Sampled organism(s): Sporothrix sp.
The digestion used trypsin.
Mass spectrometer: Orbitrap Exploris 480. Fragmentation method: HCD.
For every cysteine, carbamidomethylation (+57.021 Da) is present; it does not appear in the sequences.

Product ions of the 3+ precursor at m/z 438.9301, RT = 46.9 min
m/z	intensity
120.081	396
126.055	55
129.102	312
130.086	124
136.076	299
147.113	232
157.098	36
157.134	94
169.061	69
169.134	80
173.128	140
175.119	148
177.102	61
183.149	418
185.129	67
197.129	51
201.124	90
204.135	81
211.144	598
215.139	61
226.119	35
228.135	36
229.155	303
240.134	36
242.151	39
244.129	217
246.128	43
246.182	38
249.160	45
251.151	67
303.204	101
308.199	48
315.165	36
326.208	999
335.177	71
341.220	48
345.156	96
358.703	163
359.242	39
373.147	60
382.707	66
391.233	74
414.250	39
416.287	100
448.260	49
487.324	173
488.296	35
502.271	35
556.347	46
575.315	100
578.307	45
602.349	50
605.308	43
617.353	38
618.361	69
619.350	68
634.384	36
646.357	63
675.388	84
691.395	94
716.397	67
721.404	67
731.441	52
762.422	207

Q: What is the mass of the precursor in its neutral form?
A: Using (m/z − 1.00728) × 3, the mass is 1313.768 Da.

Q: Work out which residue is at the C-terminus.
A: The residue is arginine (R).

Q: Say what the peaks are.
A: 175.119 (y(1) +R); 359.242 (y(3) +AL); 575.315 (y(5) +SE); 646.357 (y(6) +A); 556.347 (b(5)); 414.250 (b(8)^2 +LAS); 315.165 (y(6)-NH3^2); 240.134 (b(2)-NH3); 120.081 (b(2)-H2O^2); 326.208 (b(6)-H2O^2)

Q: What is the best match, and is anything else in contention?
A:
* KQSVILASEALR (98%)

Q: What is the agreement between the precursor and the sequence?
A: The theoretical m/z is 438.9295, which gives an error of +1.3 ppm.

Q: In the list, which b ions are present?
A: b5 and b8.

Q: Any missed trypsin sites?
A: 1 found, after K1.